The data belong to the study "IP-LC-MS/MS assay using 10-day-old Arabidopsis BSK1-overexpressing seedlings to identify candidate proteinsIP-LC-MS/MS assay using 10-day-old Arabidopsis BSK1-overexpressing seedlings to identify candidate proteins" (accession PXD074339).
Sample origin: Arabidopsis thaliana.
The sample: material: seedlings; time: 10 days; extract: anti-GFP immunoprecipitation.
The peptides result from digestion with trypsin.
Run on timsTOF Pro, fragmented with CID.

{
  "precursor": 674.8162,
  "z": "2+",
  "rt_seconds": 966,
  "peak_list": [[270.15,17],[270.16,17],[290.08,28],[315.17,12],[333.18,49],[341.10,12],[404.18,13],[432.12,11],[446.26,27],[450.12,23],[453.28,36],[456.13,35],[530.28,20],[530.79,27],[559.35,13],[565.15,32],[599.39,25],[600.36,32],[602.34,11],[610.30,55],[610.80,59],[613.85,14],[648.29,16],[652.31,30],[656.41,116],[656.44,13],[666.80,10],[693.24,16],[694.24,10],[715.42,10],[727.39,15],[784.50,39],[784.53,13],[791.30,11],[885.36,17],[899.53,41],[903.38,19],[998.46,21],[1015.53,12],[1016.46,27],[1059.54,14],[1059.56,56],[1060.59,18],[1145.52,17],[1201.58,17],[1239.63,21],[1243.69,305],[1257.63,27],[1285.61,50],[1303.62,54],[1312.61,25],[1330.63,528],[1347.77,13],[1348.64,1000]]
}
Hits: {"EC[+57.0215]C[+57.0215]DKPLLEK[+57.0215]": "tentative", "EC[+57.0215]C[+57.0215]DKPLLE[+57.0215]K": "doubtful"}
Precursor neutral mass: 1347.618 Da
Identified fragments under the best match:
b2 290.08
y2-H2O 315.17
y2 333.18
y3 446.26
b3 450.12
y8++ 530.28
y4 559.35
b4 565.15
y9++ 610.30
y9++ 13C 610.80
y5 656.41
b5 693.24
y6 784.50
b7-H2O 885.36
y7 899.53
b7 903.38
b8-H2O 998.46
b8 1016.46
y8 1059.54
b9 1145.52
y9-H2O 1201.58
prec 1348.64